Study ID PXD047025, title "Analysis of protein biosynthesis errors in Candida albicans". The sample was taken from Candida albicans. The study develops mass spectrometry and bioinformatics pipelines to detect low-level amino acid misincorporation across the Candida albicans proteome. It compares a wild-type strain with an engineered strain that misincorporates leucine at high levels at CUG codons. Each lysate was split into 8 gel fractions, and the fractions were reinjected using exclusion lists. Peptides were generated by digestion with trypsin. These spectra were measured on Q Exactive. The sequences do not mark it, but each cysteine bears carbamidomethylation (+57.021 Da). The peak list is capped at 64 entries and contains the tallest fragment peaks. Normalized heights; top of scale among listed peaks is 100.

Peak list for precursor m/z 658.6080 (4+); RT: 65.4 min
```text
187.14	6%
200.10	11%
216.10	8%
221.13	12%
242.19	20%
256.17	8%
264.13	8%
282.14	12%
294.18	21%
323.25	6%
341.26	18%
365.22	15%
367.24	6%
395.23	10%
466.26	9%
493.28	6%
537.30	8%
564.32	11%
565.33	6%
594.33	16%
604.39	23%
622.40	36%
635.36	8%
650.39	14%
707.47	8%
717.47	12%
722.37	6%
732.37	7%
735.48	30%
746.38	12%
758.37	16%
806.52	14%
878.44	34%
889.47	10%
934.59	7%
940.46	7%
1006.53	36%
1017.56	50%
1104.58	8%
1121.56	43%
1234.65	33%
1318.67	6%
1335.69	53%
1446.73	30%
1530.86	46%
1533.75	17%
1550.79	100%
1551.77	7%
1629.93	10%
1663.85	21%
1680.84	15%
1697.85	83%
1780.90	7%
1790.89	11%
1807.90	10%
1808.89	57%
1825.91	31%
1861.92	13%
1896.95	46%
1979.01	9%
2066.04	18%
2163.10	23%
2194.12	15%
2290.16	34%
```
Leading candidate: LKVPPSIAQFSQTLDKNT(+27.99)AAQAFK - 90%
Mods: formylation on T18
Precursor mass error: -1.5 ppm
Intensity explained: 72%
Bonds covered: 19 of 23
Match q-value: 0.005
Precursor neutral mass: 2630.403 Da
Order taken from the database: L1-K2, P5-S6, N17-T18, F23-K24
Matched peaks:
200.10: internal AQ
216.10: internal SQ
242.19: b_2
264.13: internal PPS-H2O
282.14: internal PPS
294.18: y_2
323.25: b_3-H2O
341.26: b_3
365.22: y_3
395.23: internal PPSI
466.26: internal PPSIA
493.28: y_4
564.32: y_5
594.33: internal PPSIAQ
604.39: b_6-H2O
622.40: b_6
635.36: y_6
717.47: b_7-H2O
732.37: y_13++
735.48: b_7
746.38: y_7-H2O
806.52: b_8
878.44: y_8
940.46: y_17-NH3++
1006.53: y_9
1121.56: y_10
1234.65: y_11
1318.67: y_12-NH3
1335.69: y_12
1446.73: y_13-NH3
1533.75: y_14-NH3
1550.79: y_14
1680.84: y_15-NH3
1697.85: y_15
1807.90: y_16-H2O
1808.89: y_16-NH3
1825.91: y_16
1896.95: y_17
2194.12: y_20